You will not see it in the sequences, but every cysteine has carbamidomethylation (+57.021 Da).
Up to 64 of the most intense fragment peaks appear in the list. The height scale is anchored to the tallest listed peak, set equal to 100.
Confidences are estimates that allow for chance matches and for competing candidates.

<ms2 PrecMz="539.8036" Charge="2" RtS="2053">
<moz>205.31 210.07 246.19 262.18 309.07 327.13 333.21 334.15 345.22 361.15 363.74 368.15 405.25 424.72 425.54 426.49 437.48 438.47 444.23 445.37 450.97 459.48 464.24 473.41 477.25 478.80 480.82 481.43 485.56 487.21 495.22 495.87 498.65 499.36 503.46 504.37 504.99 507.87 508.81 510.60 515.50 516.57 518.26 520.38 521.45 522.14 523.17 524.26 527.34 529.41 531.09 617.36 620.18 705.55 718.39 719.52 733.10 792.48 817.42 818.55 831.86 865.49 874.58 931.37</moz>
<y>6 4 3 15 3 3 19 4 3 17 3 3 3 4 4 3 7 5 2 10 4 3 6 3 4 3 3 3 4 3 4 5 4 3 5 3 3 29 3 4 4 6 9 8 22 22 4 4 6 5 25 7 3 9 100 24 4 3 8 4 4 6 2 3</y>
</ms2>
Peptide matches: {"M[Oxidation]GGVPLFTLK": "95%"}
Modifications: oxidation on M1; Molecular formula: C50H83N11O13S; Monoisotopic mass: 1077.5893 Da; Error: +3.1 ppm; Share of listed intensity explained: 42%; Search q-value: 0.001; From protein: Uncharacterized protein (Tb11.01.4370, Q382S8); Position in protein: 184-193; Organism: Trypanosoma brucei; Measured neutral mass: 1077.593 Da
Assigned peaks:
| m/z | ion |
|---|---|
| 718.39 | y6 |
| 531.09 | precursor-H2O++ |
| 719.52 | y6 M+1 |
| 333.21 | a4 |
| 361.15 | b4 or y3 |
| 262.18 | b3 |
| 817.42 | y7 |
| 818.55 | y7 M+1 |
| 874.58 | y8 |

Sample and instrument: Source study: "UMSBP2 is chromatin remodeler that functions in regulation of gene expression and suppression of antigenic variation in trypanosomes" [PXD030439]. The biological material was derived from Trypanosoma brucei. The study examines whether the Trypanosoma brucei zinc-finger protein UMSBP2 acts as a chromatin remodeler. Proteins binding UMSBP2 were captured from cell lysate on an affinity column carrying UMSBP2, eluted with high salt, separated by SDS-PAGE, and gel bands were identified by LC-MS/MS. Sample conditions: material: cell lysate; treatment: affinity pull-down with TbUMSBP2 bait; extract: high-salt eluate, SDS-PAGE gel band, tryptic digest. The protease here was trypsin. Acquired on LTQ Orbitrap with CID. MS2 resolution: low (0.5 m/z tolerance).